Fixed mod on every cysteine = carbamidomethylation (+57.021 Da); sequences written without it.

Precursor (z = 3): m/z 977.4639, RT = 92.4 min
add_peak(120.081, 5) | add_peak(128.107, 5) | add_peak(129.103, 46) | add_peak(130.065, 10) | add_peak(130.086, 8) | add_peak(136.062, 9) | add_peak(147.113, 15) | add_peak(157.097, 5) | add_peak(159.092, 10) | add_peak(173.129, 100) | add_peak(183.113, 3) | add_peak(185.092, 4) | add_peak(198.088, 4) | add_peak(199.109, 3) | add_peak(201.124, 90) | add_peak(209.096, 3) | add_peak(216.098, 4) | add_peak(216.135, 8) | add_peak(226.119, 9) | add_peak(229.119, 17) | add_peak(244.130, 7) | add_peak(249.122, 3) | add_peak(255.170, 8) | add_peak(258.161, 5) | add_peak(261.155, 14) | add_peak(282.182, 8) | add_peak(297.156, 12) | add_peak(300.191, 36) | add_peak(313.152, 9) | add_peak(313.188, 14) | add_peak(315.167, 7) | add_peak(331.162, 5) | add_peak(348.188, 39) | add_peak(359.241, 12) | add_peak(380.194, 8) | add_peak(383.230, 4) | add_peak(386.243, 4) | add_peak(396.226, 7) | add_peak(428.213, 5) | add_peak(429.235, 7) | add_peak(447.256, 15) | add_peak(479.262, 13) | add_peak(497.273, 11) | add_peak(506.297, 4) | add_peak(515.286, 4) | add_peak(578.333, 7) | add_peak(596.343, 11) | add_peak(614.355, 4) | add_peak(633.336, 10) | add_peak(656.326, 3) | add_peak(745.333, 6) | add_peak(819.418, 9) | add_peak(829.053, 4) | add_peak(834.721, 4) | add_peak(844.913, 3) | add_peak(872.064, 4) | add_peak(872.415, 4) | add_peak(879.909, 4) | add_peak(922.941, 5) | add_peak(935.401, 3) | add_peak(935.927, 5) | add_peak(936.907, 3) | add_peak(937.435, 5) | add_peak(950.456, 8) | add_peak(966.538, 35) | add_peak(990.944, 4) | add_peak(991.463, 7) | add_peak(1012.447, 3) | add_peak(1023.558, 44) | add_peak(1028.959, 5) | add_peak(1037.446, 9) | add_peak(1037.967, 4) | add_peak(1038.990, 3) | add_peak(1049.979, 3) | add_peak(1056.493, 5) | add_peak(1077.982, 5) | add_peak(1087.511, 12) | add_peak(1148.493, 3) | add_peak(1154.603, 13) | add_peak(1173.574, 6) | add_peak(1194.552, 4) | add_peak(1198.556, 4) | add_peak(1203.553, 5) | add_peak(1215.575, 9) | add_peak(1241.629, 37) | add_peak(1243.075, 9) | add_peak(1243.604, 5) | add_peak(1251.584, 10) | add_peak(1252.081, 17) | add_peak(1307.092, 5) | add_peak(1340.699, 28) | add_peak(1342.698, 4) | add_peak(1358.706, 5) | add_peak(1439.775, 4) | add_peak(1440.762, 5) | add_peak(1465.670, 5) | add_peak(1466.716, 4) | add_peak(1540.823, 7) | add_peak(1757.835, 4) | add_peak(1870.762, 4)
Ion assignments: [(147.113, "y1+"), (261.155, "y2+"), (348.188, "y3+"), (447.256, "y4+"), (633.336, "y5+"), (819.418, "y6+"), (950.456, "y7+"), (1087.511, "y8+"), (1215.575, "y9+"), (1757.835, "y13+"), (1037.967, "y16++"), (1251.584, "y20++"), (201.124, "b2+"), (300.191, "b3+"), (429.235, "b4+"), (1173.574, "b11+"), (1465.670, "b13+"), (1056.493, "b18++"), (129.103, "y1-H2O+"), (130.086, "y1-NH3+"), (244.130, "y2-NH3+"), (331.162, "y3-NH3+"), (1198.556, "y9-NH3+"), (656.326, "y10-NH3++"), (1028.959, "y16-H2O++"), (1194.552, "y19-NH3++"), (1243.075, "y20-NH3++"), (1307.092, "y21-H2O++"), (183.113, "b2-H2O+"), (282.182, "b3-H2O+"), (173.129, "a2+"), (185.092, "internal PS"), (216.135, "internal SK"), (229.119, "internal VE"), (313.188, "internal PSK"), (380.194, "internal EHL"), (428.213, "internal PSKD"), (159.092, "W immonium"), (1252.081, "y20++ isotope")]
Ranked matches:
#1 SIVEPSKDTTDYEHLQHMWWVSNK (very strong, 99%)
Mods: none | Matched intensity: 56% | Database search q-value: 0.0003 | Order not fixed by the main ion series: S1-I2, P5-D8, T9-D11, Y12-E13, H14-L15
Likely interfering peptide: VGGTVTVVSMGPPQAVDALR/2 at m/z 977.52, with b2+ 157.097, b4+ 315.167, y3+ 359.241, b6+ 515.286, b7+ 614.355, y9+ 966.538, y10+ 1023.558, y11+ 1154.603, y12+ 1241.629, y13+ 1340.699, y14+ 1439.775, y15+ 1540.823

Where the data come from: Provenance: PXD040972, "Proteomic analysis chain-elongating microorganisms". Sample conditions: organism: Clostridium kluyveri-dominated enrichment culture; material: cell pellet; medium: mineral medium. Proteins were digested with trypsin. Fragmentation was carried out by HCD, with Q Exactive as the instrument.